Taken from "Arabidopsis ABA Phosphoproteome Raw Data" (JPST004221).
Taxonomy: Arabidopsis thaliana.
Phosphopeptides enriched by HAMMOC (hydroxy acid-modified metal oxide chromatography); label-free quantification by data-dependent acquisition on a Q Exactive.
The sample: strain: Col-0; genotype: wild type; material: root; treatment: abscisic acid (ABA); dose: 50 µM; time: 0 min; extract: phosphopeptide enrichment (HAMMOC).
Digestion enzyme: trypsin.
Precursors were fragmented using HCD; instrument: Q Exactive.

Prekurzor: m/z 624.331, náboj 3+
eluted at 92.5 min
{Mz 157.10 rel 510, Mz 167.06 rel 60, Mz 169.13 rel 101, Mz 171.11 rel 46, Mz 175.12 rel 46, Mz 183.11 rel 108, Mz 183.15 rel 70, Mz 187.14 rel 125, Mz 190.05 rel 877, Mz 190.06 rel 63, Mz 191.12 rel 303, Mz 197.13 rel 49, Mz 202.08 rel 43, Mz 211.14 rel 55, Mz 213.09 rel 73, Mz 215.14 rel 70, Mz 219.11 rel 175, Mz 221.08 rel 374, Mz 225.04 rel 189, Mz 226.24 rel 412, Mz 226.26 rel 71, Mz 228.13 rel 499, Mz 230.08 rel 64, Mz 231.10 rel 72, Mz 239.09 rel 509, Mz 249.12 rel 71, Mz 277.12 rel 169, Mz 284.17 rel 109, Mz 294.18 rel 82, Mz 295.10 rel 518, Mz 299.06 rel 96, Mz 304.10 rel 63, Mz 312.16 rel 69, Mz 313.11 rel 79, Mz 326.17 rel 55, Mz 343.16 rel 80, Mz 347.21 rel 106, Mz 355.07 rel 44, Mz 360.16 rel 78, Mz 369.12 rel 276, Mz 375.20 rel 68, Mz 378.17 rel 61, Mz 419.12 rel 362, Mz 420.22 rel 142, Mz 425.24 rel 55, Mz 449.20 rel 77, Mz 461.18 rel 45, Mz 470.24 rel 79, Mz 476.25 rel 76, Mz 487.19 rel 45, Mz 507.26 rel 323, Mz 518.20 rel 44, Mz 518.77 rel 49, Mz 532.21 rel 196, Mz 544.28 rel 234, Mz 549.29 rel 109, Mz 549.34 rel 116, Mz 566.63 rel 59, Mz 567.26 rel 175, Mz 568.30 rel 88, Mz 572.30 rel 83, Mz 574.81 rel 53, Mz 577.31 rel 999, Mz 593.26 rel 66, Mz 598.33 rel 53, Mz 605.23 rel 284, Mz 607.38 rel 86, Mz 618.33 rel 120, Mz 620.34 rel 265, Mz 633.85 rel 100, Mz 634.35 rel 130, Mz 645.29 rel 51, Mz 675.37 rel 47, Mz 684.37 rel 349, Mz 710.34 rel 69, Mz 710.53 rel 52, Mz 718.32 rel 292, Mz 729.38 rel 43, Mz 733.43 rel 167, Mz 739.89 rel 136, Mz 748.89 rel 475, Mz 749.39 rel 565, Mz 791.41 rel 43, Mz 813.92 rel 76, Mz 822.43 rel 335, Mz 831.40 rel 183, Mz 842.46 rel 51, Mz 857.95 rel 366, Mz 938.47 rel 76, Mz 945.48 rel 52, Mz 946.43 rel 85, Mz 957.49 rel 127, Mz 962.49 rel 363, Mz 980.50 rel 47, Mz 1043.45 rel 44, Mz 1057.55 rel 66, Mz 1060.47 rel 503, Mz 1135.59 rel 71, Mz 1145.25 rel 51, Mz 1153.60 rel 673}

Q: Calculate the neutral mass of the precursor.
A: It is 1869.971 Da, since (m/z − 1.00728) × 3 gives that value.

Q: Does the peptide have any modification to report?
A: No modifications to list.

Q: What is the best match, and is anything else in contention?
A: GVAFETIPVDLMKGEHK [near certain]

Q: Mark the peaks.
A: y2 = 284.17, y4 = 470.24, y5 = 598.33, y6 = 729.38, y7 = 842.46, y8 = 957.49, y10 = 1153.60, y10^2 = 577.31, y11^2 = 633.85, y12^2 = 684.37, y13^2 = 748.89, y14^2 = 822.43, y15^2 = 857.95, y15^3 = 572.30, b2 = 157.10, b3 = 228.13, b4 = 375.20, y10-H2O = 1135.59, y10-H2O^2 = 568.30, y12-H2O^2 = 675.37, y13-H2O^2 = 739.89, y14-NH3^2 = 813.92, a4 = 347.21, p-H2O^3 = 618.33, int. PVD = 312.16, int. FET-H2O = 360.16, int. FET = 378.17, int. IPVD = 425.24, int. AFET = 449.20, y11^2 iso1 = 634.35, y13^2 iso1 = 749.39